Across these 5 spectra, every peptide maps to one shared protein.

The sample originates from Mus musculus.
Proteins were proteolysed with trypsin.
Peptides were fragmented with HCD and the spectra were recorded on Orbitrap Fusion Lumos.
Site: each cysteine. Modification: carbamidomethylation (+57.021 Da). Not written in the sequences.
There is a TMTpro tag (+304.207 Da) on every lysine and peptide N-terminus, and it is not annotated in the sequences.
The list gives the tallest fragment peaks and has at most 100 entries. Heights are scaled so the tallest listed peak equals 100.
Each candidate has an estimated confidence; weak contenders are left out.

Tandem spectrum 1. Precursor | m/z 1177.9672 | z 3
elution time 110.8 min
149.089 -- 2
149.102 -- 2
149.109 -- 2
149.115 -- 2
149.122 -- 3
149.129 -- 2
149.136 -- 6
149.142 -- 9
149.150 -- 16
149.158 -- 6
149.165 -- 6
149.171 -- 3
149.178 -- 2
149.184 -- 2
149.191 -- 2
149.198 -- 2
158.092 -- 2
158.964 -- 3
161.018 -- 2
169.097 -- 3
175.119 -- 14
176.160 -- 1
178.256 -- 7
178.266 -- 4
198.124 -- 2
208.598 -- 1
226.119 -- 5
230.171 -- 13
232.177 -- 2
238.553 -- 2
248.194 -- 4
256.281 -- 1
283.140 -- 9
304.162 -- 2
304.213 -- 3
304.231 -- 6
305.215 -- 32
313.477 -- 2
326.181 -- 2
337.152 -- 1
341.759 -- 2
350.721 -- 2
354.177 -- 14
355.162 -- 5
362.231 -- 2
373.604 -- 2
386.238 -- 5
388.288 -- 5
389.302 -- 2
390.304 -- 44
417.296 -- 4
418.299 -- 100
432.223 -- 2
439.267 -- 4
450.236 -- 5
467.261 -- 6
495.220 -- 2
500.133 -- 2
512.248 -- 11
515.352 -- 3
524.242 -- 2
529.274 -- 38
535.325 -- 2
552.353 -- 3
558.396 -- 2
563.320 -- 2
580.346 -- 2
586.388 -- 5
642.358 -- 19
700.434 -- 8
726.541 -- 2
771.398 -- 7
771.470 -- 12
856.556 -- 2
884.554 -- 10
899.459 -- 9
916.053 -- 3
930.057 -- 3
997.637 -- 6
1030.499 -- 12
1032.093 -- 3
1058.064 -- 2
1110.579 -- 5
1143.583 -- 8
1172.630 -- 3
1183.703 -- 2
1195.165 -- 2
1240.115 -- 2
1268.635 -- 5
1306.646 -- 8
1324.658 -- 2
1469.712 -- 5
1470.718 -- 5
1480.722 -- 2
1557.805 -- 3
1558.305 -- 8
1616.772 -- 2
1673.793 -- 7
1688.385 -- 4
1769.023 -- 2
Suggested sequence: LPANALLGEENKGFYYLMQELPQER
Reliability: very strong, 99%
Identified fragments: 175.119: y1; 304.162: y2; 432.223: y3; 529.274: y4; 642.358: y5; 771.398: y6; 899.459: y7; 450.236: y7^2; 1030.499: y8; 1143.583: y9; 1306.646: y10; 1469.712: y11; 1616.772: y12; 1673.793: y13; 1110.579: y15^2; 1557.805: y24^2; 418.299: b1; 515.352: b2; 586.388: b3; 700.434: b4; 771.470: b5; 884.554: b6; 997.637: b7; 1183.703: b9; 930.057: b12^2; 1032.093: b14^2; 1195.165: b16^2; 158.092: y1-NH3; 512.248: y4-NH3; 390.304: a1; 558.396: a3; 856.556: a6; 169.097: int PA; 198.124: int PQ-CO; 226.119: int PQ; 283.140: int PAN; 337.152: int PQE-H2O; 354.177: int PANA; 355.162: int PQE; 467.261: int PANAL; 580.346: int PANALL; 305.215: tag ion; 1470.718: y11+i; 1558.305: y24^2+i

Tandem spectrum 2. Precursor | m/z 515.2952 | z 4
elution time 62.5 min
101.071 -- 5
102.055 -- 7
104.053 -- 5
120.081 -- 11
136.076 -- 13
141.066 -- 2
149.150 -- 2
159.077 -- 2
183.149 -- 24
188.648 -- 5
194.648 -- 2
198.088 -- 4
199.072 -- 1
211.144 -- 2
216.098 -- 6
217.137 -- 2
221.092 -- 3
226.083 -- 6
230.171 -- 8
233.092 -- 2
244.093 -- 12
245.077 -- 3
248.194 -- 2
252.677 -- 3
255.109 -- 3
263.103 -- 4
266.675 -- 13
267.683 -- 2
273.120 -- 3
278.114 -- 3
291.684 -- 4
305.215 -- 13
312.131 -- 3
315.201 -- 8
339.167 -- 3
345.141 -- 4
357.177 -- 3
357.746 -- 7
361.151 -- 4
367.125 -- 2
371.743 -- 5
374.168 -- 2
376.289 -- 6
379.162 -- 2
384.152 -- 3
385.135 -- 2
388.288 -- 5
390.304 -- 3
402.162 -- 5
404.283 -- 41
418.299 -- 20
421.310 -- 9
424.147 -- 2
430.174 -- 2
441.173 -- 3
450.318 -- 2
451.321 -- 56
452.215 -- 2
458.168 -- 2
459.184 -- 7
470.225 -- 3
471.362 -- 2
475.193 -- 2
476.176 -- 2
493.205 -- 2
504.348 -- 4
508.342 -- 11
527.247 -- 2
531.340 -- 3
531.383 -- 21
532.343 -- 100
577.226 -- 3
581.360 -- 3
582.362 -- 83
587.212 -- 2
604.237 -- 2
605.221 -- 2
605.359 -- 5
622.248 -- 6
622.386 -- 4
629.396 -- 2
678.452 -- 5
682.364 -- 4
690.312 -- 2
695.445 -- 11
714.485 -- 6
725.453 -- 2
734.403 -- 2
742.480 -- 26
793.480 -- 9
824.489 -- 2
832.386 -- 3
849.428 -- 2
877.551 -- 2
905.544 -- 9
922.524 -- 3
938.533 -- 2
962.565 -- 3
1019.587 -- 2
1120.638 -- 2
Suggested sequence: VQPIYGGTNEIMK
Reliability: very strong, 99%
Identified fragments: 451.321: y1; 582.362: y2; 291.684: y2^2; 695.445: y3; 824.489: y4; 938.533: y5; 404.283: b1; 532.343: b2; 629.396: b3; 742.480: b4; 905.544: b5; 962.565: b6; 1019.587: b7; 1120.638: b8; 725.453: b4-NH3; 376.289: a1; 504.348: a2; 714.485: a4; 877.551: a5; 141.066: int GT-H2O; 159.077: int GT; 183.149: int PI-CO; 198.088: int TN-H2O; 211.144: int PI; 216.098: int TN; 221.092: int YG; 226.083: int NE-H2O; 244.093: int NE; 255.109: int GTN-H2O; 273.120: int GTN; 278.114: int YGG; 339.167: int NEI-H2O; 345.141: int TNE; 357.177: int NEI; 379.162: int YGGT; 402.162: int GTNE; 101.071: Imm-Q; 102.055: Imm-E; 104.053: Imm-M; 136.076: Imm-Y; 305.215: tag ion

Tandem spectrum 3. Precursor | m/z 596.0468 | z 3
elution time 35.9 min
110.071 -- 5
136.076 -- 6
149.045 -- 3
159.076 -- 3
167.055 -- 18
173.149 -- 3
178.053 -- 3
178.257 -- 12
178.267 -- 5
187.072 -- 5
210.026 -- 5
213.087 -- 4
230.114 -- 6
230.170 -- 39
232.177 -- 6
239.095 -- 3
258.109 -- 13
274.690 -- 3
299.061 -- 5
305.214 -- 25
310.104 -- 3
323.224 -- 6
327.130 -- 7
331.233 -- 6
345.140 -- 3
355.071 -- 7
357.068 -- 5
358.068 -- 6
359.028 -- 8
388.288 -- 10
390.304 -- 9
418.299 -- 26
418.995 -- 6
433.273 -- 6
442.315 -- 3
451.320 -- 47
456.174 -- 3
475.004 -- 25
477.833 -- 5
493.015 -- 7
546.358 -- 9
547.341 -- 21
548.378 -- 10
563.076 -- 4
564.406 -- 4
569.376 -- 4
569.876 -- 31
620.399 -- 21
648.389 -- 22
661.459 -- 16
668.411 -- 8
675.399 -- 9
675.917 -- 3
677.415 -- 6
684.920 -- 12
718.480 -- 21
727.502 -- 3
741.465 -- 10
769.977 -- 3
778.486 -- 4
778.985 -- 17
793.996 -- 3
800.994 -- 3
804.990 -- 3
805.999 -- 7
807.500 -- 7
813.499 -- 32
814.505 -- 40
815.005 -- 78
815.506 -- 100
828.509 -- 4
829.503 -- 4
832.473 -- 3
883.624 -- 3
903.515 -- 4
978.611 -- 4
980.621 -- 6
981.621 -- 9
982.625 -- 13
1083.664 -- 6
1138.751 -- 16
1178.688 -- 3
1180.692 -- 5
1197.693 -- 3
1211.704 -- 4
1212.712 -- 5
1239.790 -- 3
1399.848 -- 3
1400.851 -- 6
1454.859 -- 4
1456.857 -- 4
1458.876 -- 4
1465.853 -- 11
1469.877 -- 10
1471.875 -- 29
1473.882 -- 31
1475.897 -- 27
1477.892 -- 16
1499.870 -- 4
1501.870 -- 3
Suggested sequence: LETPSAKK
Reliability: very strong, 98%
Identified fragments: 451.320: y1; 883.624: y2; 442.315: y2^2; 477.833: y3^2; 1138.751: y5; 569.876: y5^2; 1239.790: y6; 620.399: y6^2; 684.920: y7^2; 418.299: b1; 547.341: b2; 648.389: b3; 832.473: b5; 903.515: b6; 668.411: b7^2; 675.917: y7-H2O^2; 390.304: a1; 305.214: tag ion

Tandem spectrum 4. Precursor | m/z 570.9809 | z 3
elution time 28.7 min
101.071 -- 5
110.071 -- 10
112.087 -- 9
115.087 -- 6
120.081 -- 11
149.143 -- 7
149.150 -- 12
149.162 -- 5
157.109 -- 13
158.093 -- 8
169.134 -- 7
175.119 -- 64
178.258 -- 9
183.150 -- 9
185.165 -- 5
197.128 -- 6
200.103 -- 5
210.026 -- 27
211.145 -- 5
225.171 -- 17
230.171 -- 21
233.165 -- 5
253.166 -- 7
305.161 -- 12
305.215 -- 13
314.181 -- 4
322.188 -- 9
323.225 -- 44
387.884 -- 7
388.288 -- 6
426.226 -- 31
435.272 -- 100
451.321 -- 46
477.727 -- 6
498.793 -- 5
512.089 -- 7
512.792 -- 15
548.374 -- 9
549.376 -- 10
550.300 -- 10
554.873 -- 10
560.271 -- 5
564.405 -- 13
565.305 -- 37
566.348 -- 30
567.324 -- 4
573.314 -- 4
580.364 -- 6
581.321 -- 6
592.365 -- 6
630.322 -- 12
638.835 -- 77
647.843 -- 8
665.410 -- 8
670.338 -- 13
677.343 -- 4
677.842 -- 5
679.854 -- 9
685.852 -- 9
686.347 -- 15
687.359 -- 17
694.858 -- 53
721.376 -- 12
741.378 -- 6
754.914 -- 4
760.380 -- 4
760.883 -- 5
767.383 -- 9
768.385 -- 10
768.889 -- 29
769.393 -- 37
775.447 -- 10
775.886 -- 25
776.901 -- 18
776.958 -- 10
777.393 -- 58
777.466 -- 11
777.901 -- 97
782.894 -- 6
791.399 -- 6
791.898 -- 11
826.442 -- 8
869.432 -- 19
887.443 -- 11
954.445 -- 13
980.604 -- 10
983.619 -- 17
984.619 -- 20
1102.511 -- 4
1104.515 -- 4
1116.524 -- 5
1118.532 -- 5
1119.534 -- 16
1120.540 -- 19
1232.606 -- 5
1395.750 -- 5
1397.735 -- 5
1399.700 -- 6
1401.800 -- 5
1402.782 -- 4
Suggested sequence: RIFSSEHDIFR
Reliability: very strong, 98%
Identified fragments: 175.119: y1; 322.188: y2; 435.272: y3; 550.300: y4; 687.359: y5; 512.792: b6^2; 581.321: b7^2; 638.835: b8^2; 157.109: y1-H2O; 158.093: y1-NH3; 305.161: y2-NH3; 670.338: y5-NH3; 560.271: y9-H2O^2; 1232.606: y10-H2O; 630.322: b8-NH3^2; 565.305: prec-NH3^3; 110.071: Imm-H; 112.087: Imm-R-NH3; 120.081: Imm-F; 305.215: tag ion

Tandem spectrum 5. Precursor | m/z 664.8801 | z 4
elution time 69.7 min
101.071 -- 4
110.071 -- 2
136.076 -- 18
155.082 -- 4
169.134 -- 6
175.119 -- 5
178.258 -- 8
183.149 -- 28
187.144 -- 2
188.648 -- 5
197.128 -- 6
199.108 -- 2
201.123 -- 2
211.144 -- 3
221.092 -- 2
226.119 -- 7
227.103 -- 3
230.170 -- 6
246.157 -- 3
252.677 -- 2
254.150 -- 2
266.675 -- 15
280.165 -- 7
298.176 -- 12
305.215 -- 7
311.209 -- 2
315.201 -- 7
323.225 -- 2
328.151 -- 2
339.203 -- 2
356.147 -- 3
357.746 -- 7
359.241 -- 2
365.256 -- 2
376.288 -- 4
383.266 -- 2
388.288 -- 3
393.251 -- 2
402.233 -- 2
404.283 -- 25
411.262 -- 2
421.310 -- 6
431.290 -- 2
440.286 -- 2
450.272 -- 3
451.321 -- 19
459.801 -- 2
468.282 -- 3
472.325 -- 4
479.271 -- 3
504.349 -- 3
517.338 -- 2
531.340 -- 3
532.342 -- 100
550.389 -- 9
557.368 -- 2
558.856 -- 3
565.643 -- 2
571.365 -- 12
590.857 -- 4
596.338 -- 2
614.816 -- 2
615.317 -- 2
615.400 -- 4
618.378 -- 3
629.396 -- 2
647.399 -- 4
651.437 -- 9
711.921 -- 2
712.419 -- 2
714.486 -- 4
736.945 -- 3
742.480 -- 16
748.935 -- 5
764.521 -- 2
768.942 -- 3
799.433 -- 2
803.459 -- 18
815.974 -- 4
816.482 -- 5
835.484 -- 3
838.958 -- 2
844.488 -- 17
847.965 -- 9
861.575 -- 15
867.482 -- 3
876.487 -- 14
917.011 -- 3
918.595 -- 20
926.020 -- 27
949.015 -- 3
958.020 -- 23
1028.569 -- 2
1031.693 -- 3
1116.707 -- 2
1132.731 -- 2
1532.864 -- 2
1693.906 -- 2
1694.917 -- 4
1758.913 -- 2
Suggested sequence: VQPIYGGTNEIM[+15.9949]KELIAR
Reliability: very strong, 99%
Identified fragments: 175.119: y1; 246.157: y2; 359.241: y3; 472.325: y4; 517.338: y6^2; 590.857: y7^2; 647.399: y8^2; 711.921: y9^2; 768.942: y10^2; 876.487: y13^2; 958.020: y14^2; 404.283: b1; 532.342: b2; 629.396: b3; 742.480: b4; 1028.569: b13^2; 1116.707: y7-CH4SO; 558.856: y7-CH4SO^2; 615.400: y8-CH4SO^2; 736.945: y10-CH4SO^2; 844.488: y13-CH4SO^2; 867.482: y13-H2O^2; 926.020: y14-CH4SO^2; 949.015: y14-H2O^2; 376.288: a1; 504.349: a2; 714.486: a4; 339.203: int QPI; 101.071: Imm-Q; 136.076: Imm-Y; 305.215: tag ion; 712.419: y9^2+i

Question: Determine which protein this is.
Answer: Long-chain specific acyl-CoA dehydrogenase, mitochondrial (Acadl, P51174).

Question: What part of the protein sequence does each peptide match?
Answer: LETPSAKK (36-43), RIFSSEHDIFR (51-61), LPANALLGEENKGFYYLMQELPQER (268-292), VQPIYGGTNEIMK (407-419), VQPIYGGTNEIMKELIAR (407-424).

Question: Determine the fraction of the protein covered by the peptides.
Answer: Covered residues: 62/430 (14%).